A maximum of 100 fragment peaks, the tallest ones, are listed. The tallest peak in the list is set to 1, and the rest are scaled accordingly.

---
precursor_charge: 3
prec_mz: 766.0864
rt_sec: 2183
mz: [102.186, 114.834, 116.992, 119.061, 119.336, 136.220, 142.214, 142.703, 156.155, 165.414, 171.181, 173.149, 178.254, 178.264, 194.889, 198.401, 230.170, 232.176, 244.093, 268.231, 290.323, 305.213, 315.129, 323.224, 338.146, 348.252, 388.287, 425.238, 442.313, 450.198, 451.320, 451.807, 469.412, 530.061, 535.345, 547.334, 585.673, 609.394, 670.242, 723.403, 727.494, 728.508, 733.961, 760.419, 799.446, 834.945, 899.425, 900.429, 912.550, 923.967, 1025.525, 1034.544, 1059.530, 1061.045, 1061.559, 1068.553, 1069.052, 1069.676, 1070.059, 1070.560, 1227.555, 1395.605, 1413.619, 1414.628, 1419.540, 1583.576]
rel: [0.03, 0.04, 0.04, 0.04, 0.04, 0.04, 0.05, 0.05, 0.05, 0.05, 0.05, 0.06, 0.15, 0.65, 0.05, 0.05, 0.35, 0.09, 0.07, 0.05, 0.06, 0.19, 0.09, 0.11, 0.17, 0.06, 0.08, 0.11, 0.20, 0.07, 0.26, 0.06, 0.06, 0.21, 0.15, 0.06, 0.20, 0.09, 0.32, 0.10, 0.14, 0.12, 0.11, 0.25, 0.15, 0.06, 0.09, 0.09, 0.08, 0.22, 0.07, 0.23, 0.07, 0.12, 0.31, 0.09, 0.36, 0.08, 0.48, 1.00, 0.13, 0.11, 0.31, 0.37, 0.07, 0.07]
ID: ENAIDRAEQAEADK(tmtpro)K(tmtpro)
P(correct): 0.50
Not ruled out: ENALDRAEQAEADK(tmtpro)K(tmtpro) [0.50]
The sequence fits with Ile and with Leu.
Precursor neutral mass: 2295.237 Da
Labelled peaks under the best match:
ion	m/z
b2	244.093
intact tag	305.213
b3	315.129
y2(2+)	442.313
y1	451.320
y4(2+)	535.345
y9(2+)	799.446
b8	899.425
b8 M+1	900.429
y4	1069.676
b11	1227.555
b13-18	1395.605
b13	1413.619
b13 M+1	1414.628

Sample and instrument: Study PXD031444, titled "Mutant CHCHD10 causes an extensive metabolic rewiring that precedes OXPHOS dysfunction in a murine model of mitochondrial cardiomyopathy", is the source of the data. Sample organism: Mus musculus. Conditions of this sample: material: heart. Enzyme: trypsin. Precursors were fragmented using HCD; instrument: Orbitrap Fusion Lumos.